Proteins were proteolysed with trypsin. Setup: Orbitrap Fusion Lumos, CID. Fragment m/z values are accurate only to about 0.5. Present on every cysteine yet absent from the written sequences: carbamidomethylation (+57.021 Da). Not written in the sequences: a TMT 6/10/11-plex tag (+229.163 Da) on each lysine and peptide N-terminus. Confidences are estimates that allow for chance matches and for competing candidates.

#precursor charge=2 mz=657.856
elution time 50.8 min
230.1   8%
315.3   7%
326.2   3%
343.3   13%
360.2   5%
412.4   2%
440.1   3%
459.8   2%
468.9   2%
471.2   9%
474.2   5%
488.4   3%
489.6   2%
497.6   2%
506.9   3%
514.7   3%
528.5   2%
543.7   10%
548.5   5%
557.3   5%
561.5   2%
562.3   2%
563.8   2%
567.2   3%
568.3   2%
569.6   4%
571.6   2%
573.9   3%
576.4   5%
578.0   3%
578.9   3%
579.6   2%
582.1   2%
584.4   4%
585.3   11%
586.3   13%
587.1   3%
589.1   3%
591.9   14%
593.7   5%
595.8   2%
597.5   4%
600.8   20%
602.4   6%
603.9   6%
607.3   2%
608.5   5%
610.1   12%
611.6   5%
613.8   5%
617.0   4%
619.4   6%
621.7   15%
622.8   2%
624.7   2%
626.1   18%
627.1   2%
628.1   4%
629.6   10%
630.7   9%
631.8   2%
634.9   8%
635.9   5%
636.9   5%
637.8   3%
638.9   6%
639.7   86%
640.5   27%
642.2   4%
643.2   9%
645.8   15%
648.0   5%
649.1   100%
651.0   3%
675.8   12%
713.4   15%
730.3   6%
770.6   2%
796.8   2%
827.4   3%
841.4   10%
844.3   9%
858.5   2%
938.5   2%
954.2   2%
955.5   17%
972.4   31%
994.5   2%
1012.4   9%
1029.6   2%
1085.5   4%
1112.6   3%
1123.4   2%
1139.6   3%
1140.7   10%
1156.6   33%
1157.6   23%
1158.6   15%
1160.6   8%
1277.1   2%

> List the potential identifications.
- LQNQQNGQR | 0.99

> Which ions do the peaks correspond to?
649.1 -> precursor-H2O 2+, 972.4 -> y8, 955.5 -> b6, 713.4 -> b4, 343.3 -> b1, 585.3 -> b3, 1140.7 -> b8, 841.4 -> b5, 844.3 -> y7, 471.2 -> b2, 1012.4 -> b7, 315.3 -> a1, 730.3 -> y6, 602.4 -> y5, 360.2 -> y3, 474.2 -> y4, 557.3 -> a3, 567.2 -> b3-H2O, 827.4 -> y7-NH3, 1112.6 -> a8, 938.5 -> b6-NH3, 994.5 -> b7-H2O

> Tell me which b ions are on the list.
b1, b2, b3, b4, b5, b6, b7 and b8.

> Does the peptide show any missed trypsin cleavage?
No site was missed.

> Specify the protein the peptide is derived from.
Mitochondrial glutamate carrier 1 (Slc25a22, A0A0G2K5L2), residues 36 to 44.

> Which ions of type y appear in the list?
y3, y4, y5, y6, y7 and y8.